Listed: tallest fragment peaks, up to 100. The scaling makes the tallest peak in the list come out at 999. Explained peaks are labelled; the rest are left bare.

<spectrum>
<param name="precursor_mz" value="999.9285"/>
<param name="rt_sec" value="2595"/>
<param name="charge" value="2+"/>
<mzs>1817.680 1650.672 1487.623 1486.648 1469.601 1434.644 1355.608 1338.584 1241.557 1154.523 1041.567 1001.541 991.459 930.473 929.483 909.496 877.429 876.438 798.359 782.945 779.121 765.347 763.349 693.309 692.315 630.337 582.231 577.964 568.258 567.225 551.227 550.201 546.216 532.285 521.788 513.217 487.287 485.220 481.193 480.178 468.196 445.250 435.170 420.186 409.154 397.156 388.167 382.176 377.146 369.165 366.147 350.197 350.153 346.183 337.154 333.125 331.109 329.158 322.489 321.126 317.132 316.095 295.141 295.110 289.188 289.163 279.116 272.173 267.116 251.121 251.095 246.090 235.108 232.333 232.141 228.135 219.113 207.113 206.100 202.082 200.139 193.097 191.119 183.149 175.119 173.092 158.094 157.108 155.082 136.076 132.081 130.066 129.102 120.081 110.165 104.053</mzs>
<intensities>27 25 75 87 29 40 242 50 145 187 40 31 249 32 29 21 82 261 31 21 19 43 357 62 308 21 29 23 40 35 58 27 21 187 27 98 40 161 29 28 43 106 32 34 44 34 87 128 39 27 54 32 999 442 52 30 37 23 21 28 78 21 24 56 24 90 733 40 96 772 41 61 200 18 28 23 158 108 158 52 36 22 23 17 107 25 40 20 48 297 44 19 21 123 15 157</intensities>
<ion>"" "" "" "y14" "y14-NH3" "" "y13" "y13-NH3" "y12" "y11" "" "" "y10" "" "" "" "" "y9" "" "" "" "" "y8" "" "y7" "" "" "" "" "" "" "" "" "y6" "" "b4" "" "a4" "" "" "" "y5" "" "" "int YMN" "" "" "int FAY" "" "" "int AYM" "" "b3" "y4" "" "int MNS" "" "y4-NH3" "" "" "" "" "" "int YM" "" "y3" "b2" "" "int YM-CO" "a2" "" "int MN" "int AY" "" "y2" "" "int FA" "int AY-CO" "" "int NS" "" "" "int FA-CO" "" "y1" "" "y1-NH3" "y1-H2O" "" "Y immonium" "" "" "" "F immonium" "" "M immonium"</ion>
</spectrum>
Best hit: MFAYMNSYDLAC[Carbamidomethyl]SVGGGR 0.99
Precursor error: -0.5 ppm | Matched intensity: 78% | Bond coverage: 16 of 17 | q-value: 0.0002 | Source protein: Complement C4-B (LOC106581002, A0A1S3NRS7) | Residues: 614-631 | Precursor neutral mass: 1997.842 Da | Residues the ladder does not order: M1-F2

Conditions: Sampled organism(s): Salmo salar. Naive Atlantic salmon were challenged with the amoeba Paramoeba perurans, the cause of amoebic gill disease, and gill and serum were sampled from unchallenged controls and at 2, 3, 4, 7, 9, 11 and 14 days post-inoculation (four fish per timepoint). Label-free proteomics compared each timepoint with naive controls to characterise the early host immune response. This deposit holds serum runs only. Recorded for this sample: material: blood serum. Cleavage enzyme: trypsin. Run on Q Exactive, fragmented with HCD.